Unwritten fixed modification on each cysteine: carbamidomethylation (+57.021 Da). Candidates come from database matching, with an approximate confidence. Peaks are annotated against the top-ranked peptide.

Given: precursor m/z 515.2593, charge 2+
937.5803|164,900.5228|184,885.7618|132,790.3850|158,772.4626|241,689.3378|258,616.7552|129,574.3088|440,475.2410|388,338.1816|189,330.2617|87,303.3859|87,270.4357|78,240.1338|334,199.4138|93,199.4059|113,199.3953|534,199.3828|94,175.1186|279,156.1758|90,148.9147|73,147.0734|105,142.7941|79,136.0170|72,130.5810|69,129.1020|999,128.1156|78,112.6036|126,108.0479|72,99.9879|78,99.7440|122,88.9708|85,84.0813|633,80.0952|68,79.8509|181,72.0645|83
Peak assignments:
175.1186: y1
338.1816: y2
475.2410: y3
574.3088: y4
689.3378: y5
790.3850: y6
240.1338: b2
84.0813: imm(K-NH3)
Rank 1: (pyro)-QKTDVHYR
Match probability: 99%
Modified residues: cyclisation to pyroglutamate on the N-terminus
Elemental formula: C45H68N14O14
Calculated mass: 1028.5039 Da
Neutral mass: 1028.504 Da
Residues whose order the peaks leave open: Q1-K2

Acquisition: Sample source (organism): Schistosoma mansoni. Recorded for this sample: material: esophageal fragment of adult worm; time: adult, 45 days after mouse infection. The protease used was trypsin. Mass spectrometer used: Q Exactive HF.